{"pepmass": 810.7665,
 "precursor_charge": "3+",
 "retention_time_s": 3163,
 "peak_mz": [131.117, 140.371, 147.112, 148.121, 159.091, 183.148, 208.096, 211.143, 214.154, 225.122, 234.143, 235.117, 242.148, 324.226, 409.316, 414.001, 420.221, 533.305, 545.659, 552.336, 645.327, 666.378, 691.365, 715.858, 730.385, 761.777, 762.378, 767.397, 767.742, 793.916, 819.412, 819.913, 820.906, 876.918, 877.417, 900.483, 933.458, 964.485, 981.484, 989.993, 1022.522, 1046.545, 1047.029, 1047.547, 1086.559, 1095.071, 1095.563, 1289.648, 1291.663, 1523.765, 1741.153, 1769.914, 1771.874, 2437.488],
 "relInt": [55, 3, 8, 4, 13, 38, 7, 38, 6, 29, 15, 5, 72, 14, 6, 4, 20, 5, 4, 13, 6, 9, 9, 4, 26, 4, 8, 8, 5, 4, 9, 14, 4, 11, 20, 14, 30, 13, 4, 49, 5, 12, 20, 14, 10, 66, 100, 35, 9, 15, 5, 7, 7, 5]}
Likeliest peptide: LQPLLLDNPHPEVSWSALWSK
Probability correct: 99%
Modified residues: none; Calculated monoisotopic mass: 2429.2743 Da; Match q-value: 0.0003; Order not fixed by the main ion series: L1-Q2, P9-H10, P11-V13, S14-W15, S16-A17
Fragment ions:
147.11  y1+
159.09  W immonium
183.15  internal-PL-CO
211.14  internal-PL
214.15  a2+
225.12  b2-NH3+
234.14  y2+
235.12  internal-PH
242.15  b2+
324.23  internal-PLL
420.22  y3+
533.31  y4+
552.34  internal-PLLLD
645.33  y11++
666.38  internal-PLLLDN
691.37  y6+
730.39  y19+++
762.38  y13++
819.41  y14++
819.91  y14++ iso1
876.92  y15++
877.42  y15++ iso1
933.46  y16++
964.49  y8+
981.48  y17-NH3++
989.99  y17++
1046.55  y18++
1086.56  y19-NH3++
1095.07  y19++
1095.56  y19++ iso1
1289.65  y11+
1523.77  y13+

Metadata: The peptides come from proteins digested with trypsin. The fragmentation method was HCD, and the measurements were made on Orbitrap Exploris 480.